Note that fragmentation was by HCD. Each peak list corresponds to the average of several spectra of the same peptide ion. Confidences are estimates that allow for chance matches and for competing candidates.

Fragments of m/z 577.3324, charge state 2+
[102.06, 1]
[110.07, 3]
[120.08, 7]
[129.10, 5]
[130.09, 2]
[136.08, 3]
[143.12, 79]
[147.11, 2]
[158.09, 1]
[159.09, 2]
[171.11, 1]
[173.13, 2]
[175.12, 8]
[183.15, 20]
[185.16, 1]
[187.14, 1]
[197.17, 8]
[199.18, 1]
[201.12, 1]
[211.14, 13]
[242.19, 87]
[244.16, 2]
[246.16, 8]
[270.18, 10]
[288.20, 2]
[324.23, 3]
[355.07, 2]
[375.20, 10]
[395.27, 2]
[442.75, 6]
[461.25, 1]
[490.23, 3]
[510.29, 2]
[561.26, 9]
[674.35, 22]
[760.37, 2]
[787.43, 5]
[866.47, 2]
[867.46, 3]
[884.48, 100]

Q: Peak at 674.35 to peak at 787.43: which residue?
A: Subtraction gives 113.08, which matches the residue mass of leucine or isoleucine (L/I) (113.08).

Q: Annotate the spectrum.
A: 175.12 [y1], 246.16 [y2], 375.20 [y3], 490.23 [y4], 561.26 [y5], 674.35 [y6], 787.43 [y7], 884.48 [y8], 442.75 [y8^2+], 171.11 [b1], 270.18 [b2], 158.09 [y1-NH3], 866.47 [y8-H2O], 867.46 [y8-NH3], 143.12 [a1], 242.19 [a2], 183.15 [internal-PI-CO], 211.14 [internal-PI], 324.23 [internal-PII], 395.27 [internal-PIIA], 510.29 [internal-PIIAD], 102.06 [Imm-E]

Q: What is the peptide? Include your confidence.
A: (+57.02)-LVPIIADEAR
Assignment confidence: confident, 99%
Runners-up: none close

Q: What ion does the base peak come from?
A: The ion at m/z 884.48 is y8, corresponding to the last 8 residues (PIIADEAR), charge 1+.

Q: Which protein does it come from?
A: Pyruvate dehydrogenase E1 component (aceE, P0AFG8), residues 516 to 525.

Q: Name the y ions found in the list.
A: y1, y2, y3, y4, y5, y6, y7 and y8.